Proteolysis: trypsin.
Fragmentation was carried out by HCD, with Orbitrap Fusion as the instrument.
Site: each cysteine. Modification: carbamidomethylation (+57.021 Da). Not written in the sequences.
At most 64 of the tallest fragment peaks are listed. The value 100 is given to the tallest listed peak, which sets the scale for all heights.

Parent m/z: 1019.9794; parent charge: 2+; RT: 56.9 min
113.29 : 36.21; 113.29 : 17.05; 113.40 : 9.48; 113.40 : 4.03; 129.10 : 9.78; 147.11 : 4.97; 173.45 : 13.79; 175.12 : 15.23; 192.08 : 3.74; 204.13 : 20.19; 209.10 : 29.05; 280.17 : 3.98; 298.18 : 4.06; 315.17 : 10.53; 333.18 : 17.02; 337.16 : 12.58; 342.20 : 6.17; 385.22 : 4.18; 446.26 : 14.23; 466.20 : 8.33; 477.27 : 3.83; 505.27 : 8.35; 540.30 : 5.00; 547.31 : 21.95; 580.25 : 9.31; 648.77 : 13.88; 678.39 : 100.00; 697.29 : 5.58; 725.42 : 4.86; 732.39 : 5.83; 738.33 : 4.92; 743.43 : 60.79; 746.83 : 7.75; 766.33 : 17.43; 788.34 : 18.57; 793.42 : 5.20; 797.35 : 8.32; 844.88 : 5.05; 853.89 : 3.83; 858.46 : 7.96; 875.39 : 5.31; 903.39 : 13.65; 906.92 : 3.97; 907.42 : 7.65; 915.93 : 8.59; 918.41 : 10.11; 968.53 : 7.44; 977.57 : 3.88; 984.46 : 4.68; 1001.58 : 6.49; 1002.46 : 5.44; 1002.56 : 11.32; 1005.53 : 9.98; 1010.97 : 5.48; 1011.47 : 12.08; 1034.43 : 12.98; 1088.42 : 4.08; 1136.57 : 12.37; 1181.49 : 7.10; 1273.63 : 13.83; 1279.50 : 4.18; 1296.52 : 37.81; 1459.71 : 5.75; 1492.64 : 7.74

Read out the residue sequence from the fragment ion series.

A precursor at m/z 1019.9794 with charge 2+ means a neutral mass of 2037.944 Da.

For the y series, read from the C-terminus and start from water plus a proton (19.018):
y1 147.11: +128.09 = K
y2 204.13: +57.02 = G
y3 333.18: +129.05 = E
y4 446.26: +113.08 = L/I
y5 547.31: +101.05 = T
y7 743.43: +196.12 = a gap consistent with P + V
y8 858.46: +115.03 = D
y9 1005.53: +147.07 = F
y10 1136.57: +131.04 = M
y11 1273.63: +137.06 = H
y12 1459.71: +186.08 = W
Intact peptide (MH+) less the final y ion: 579.24 = an unassigned stretch

b series, reading in from the N-terminus, initial value a proton (1.007):
b2 209.10: +208.09 = a gap consistent with A + H
b3 337.16: +128.06 = Q
b4 466.20: +129.04 = E
b5 580.25: +114.05 = N
b6 766.33: +186.08 = W
b7 903.39: +137.06 = H
b8 1034.43: +131.04 = M
b9 1181.49: +147.06 = F
b10 1296.52: +115.03 = D
b12 1492.64: +196.12 = a gap consistent with P + V

Reading, N- to C-terminus: (208.09 Da)QENWHMFD(196.12 Da)TLEGK (unresolved stretches are given as masses). L stands for leucine or isoleucine, which have the same mass.

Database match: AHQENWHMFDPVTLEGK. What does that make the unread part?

208.09: AH, 208.096 by calculation
196.12: PV, 196.121 by calculation
The peptide's calculated mass is 2037.937 Da.

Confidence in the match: secure, 99%
Labelled peaks: y1-H2O+ 129.10, y1+ 147.11, y2+ 204.13, b2+ 209.10, int PVT-H2O 280.17, int PVT 298.18, y3-H2O+ 315.17, y3+ 333.18, b3+ 337.16, y4+ 446.26, b4+ 466.20, int PVTLE 540.30, y5+ 547.31, b5+ 580.25, b10++ 648.77, b11++ 697.29, y7-H2O+ 725.42, a6+ 738.33, y7+ 743.43, b12++ 746.83, b6+ 766.33, b13-H2O++ 788.34, b13++ 797.35, b14-H2O++ 844.88, b14++ 853.89, y8+ 858.46, a7+ 875.39, b7+ 903.39, y15-H2O++ 906.92, y15-NH3++ 907.42, y15++ 915.93, b15++ 918.41, y16++ 984.46, y9+ 1005.53, precursor-H2O++ 1010.97, precursor-NH3++ 1011.47, b8+ 1034.43, y10+ 1136.57, b9+ 1181.49, y11+ 1273.63, b10-NH3+ 1279.50, b10+ 1296.52, y12+ 1459.71, b12+ 1492.64